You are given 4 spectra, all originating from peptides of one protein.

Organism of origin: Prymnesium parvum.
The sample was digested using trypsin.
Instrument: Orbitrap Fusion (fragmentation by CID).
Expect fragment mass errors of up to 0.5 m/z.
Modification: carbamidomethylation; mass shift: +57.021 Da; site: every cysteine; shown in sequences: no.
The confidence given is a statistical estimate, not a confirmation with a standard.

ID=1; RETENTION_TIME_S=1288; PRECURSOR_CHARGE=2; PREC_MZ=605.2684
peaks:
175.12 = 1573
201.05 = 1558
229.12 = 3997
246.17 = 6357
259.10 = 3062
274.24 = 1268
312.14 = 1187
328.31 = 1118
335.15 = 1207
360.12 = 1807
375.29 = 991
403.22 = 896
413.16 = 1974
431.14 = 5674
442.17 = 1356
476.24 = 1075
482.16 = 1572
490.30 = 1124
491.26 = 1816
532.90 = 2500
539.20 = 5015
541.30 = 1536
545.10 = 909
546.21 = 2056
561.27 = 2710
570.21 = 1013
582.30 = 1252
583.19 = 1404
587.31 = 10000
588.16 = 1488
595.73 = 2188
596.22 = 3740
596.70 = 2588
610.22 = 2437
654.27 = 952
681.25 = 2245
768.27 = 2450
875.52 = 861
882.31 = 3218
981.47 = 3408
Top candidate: VEVNSAAGM[+15.9949]CR
Confidence: secure, 99%
What each peak is: y4 = 539.20; b2 = 229.12; prec-H2O++ = 596.22; y9 = 981.47; y8 = 882.31; y7 = 768.27; y5 = 610.22; y6 = 681.25; y9++ = 491.26; y1 = 175.12; y3 = 482.16; a2 = 201.05; b6-NH3 = 583.19; b4 = 442.17; b6-H2O = 582.30; y2 = 335.15; b3 = 328.31; b7-NH3 = 654.27

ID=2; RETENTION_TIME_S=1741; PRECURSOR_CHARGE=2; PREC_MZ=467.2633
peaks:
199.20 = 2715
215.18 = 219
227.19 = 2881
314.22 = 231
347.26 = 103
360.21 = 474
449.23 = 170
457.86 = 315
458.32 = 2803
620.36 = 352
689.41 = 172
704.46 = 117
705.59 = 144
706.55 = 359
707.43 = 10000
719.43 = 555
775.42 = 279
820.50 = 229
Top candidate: IISGTDVTK
Confidence: secure, 99%
What each peak is: y7 = 707.43; b2 = 227.19; prec-H2O++ = 458.32; a2 = 199.20; y6 = 620.36; b3 = 314.22; y8 = 820.50; y7-H2O = 689.41; y3 = 347.26

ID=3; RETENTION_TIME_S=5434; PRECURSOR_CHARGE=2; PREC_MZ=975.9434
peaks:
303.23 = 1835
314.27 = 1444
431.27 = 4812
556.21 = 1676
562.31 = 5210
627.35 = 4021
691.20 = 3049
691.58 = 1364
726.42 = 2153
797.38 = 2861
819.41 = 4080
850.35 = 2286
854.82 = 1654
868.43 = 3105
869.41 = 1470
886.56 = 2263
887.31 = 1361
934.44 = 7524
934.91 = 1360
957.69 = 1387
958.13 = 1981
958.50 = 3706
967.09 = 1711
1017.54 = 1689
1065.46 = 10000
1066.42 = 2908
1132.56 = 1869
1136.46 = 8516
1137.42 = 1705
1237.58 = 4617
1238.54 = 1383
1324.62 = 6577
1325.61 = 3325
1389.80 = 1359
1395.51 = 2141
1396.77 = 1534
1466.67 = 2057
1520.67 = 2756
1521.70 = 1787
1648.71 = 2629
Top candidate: EILEAASTAMDQEMQQR
Confidence: secure, 99%
What each peak is: y8 = 1065.46; y9 = 1136.46; y7 = 934.44; y11 = 1324.62; y4 = 562.31; y3 = 431.27; y10 = 1237.58; y6 = 819.41; b6 = 627.35; y11 iso1 = 1325.61; b9-H2O = 868.43; y5 = 691.20; y8 iso1 = 1066.42; b8-H2O = 797.38; b14 = 1520.67; b15 = 1648.71; b9 = 886.56; y12 = 1395.51; y13 = 1466.67; b11 = 1132.56; y2 = 303.23; b14 iso1 = 1521.70; prec-H2O++ = 967.09; y9 iso1 = 1137.42; b10 = 1017.54; b5 = 556.21; y15++ = 854.82; b9-H2O iso1 = 869.41; y10 iso1 = 1238.54; b13 = 1389.80

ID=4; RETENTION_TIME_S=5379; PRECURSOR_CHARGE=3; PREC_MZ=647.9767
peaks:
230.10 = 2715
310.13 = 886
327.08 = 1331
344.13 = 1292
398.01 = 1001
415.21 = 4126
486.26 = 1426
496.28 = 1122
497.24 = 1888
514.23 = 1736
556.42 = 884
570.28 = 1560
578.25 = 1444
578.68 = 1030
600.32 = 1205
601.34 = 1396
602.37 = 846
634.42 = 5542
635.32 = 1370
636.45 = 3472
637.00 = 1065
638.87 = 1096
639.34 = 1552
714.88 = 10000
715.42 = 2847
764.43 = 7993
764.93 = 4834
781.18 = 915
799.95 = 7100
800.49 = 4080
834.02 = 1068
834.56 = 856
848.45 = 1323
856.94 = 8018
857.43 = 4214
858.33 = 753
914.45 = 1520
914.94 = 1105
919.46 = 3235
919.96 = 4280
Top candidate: NDNAVCLALHSICNVGGK
Confidence: secure, 99%
What each peak is: y13++ = 714.88; y16++ = 856.94; y14++ = 764.43; y15++ = 799.95; y6 = 634.42; b4 = 415.21; b2 = 230.10; b5-NH3 = 497.24; b5 = 514.23; y17++ = 914.45; y11++ = 578.25; y6 iso1 = 635.32; b3-NH3 = 327.08; b3 = 344.13; b5-H2O = 496.28; y8 = 834.56

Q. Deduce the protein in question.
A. AP-2 complex subunit alpha (AB1Y20_018415, A0AB34JRK4).

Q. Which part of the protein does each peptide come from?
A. NDNAVCLALHSICNVGGK (117-134), IISGTDVTK (280-288), EILEAASTAMDQEMQQR (553-569), VEVNSAAGMCR (952-962).

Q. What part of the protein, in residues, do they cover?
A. They cover 6% of the protein, 55 of its 987 residues.